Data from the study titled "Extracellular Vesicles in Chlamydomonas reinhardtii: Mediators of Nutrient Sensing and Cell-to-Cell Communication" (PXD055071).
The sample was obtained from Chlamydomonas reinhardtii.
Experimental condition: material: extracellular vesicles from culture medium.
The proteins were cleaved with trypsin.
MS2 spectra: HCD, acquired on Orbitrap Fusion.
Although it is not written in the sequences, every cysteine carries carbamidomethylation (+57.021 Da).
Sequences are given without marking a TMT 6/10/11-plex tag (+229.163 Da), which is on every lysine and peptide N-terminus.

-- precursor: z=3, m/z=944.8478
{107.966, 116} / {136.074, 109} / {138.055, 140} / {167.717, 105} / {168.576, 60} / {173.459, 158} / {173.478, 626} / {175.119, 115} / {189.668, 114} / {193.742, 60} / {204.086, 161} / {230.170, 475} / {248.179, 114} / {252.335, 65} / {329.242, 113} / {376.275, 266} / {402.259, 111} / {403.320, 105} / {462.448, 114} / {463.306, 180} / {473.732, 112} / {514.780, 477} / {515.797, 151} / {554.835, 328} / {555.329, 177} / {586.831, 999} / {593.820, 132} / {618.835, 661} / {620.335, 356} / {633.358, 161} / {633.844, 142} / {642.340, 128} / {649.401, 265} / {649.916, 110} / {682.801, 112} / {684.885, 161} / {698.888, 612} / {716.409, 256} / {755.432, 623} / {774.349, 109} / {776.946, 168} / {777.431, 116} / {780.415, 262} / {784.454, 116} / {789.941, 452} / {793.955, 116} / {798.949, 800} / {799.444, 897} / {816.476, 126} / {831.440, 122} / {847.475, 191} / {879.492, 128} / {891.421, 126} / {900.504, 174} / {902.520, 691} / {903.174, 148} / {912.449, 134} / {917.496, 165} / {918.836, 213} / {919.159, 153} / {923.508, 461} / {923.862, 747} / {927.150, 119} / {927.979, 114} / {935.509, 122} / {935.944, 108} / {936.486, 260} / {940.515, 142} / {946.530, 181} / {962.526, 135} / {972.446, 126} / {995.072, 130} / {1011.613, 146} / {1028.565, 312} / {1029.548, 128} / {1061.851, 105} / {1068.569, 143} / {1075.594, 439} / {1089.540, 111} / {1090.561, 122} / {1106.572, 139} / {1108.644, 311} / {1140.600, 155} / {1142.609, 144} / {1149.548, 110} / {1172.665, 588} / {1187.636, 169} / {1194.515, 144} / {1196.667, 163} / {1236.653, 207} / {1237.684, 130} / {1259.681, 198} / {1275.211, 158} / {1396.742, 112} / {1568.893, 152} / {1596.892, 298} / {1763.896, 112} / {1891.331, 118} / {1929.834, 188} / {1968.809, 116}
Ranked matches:
1) VLGREEDGTPILSPPVVM[Oxidation]SM[Oxidation]SK, probability 99%
Monoisotopic mass: 2831.5178 Da | Matched intensity: 41% | Bonds covered: 13 of 21
Fragment matches: 376.28 y1, 463.31 y2, 1236.65 y9, 618.84 y9(2+), 1089.54 y18(2+), 329.24 b1, 1028.57 b7, 514.78 b7(2+), 593.82 b9(2+), 642.34 b10(2+), 1396.74 b11, 698.89 b11(2+), 755.43 b12(2+), 1596.89 b13, 798.95 b13(2+), 847.48 b14(2+), 995.07 b17(2+), 1068.57 b18(2+), 780.42 y5-64, 1172.67 y9-64, 586.83 y9-64(2+), 789.94 b13-18(2+), 1568.89 a13, 230.17 cleaved tag, 799.44 b13(2+) isotope